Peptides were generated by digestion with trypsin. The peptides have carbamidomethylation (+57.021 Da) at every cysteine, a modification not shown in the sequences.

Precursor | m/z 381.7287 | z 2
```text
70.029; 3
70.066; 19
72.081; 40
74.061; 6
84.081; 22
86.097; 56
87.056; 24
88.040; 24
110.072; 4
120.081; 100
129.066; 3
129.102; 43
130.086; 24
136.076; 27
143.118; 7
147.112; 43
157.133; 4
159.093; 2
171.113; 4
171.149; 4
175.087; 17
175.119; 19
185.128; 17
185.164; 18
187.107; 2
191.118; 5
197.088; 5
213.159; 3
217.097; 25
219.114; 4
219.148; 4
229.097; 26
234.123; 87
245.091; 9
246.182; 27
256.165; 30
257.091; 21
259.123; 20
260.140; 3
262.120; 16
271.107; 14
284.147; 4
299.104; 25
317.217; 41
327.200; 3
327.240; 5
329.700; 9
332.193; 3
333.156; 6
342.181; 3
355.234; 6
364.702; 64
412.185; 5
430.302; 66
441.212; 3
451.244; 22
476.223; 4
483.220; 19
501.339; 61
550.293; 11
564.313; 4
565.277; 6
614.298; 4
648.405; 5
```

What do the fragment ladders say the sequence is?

For precursor m/z 381.7287 and charge 2+: neutral mass 761.443 Da.

y series, reading in from the C-terminus, initial value water plus a proton (19.018):
y1 147.112: +128.094 = K
y2 246.182: +99.070 = V
y4 430.302: +184.120 = a mass that would fit A + L/I
y5 501.339: +71.037 = A
y6 648.405: +147.066 = F
Between the last y ion and the whole peptide (MH+): 114.05 = N

b ions: N-terminus first, starting mass one proton (1.007):
b2 262.120: +261.113 = a mass that would fit F + N
b3 333.156: +71.036 = A

What the steps support is NFA(184.120 Da)VK; they leave the rest open.

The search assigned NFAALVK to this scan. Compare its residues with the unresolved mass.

AL weighs 184.121, for the gap of 184.120.
The peptide's calculated mass is 761.444 Da.

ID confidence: strong
Interpreted peaks: immonium V 72.081, immonium K-NH3 84.081, immonium L/I 86.097, a1 87.056, immonium F 120.081, y1-H2O 129.102, y1-NH3 130.086, y1 147.112, internal AL-CO 157.133, internal AL 185.128, internal LV-CO 185.164, internal FA-CO 191.118, internal LV 213.159, internal FA 219.114, a2 234.123, b2-NH3 245.091, y2 246.182, internal AAL 256.165, b2 262.120, b3 333.156, internal AALV 355.234, y4 430.302, y5 501.339, y6 648.405